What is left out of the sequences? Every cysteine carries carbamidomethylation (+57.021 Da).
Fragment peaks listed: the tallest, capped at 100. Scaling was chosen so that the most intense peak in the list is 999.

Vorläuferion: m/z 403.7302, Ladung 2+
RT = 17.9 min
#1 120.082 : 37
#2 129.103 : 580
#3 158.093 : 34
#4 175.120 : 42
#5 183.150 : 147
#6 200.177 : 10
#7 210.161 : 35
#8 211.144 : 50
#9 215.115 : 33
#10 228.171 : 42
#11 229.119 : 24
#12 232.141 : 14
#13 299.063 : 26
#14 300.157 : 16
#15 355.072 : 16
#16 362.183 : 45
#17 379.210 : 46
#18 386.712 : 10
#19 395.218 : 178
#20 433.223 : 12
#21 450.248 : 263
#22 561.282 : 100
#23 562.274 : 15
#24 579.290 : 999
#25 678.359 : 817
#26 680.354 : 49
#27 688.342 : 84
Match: KVEAFGR (99%)
PTMs: none; Error: +1.5 ppm; Cleavages seen: 6 of 6; From protein: Galactosylceramide sulfotransferase (GAL3ST1, Q99999); Residues: 318-324; Species: Homo sapiens; Neutral mass: 805.446 Da; Residues the ladder does not order: none
Fragment annotation: 175.120 (y(1)), 232.141 (y(2)), 379.210 (y(3)), 450.248 (y(4)), 579.290 (y(5)), 678.359 (y(6)), 228.171 (b(2)), 158.093 (y(1)-NH3), 215.115 (y(2)-NH3), 362.183 (y(3)-NH3), 433.223 (y(4)-NH3), 561.282 (y(5)-H2O), 210.161 (b(2)-H2O), 211.144 (b(2)-NH3), 200.177 (a(2)), 395.218 (parent-NH3++), 229.119 (internal VE), 300.157 (internal VEA), 120.082 (immonium F)

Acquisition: Sample species: Homo sapiens. Proteins were digested with trypsin. Precursor fragmentation: HCD.